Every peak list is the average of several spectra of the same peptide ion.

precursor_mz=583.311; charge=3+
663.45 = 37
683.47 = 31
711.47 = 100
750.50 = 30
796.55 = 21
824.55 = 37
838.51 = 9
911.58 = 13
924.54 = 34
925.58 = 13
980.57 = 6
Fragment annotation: 663.45 (y7), 750.50 (y8 +S), 924.54 (y10 +SS), 711.47 (b7), 824.55 (b8 +L), 911.58 (b9 +S), 980.57 (b10-H2O), 683.47 (a7), 796.55 (y17^2 or a8), 925.58 (y10 13C)
First choice: RPGLESALSSSSAASVTK
Match probability: 90%
Mods: none | Elemental formula: C72H126N22O28 | Theoretical neutral mass: 1746.9112 Da | Explained intensity: 97% | Cleavages seen: 5 of 17

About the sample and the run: The sample was prepared from Zea mays. The spectra were recorded with HCD fragmentation. Fragment masses are of low resolution, good to about 0.5 m/z.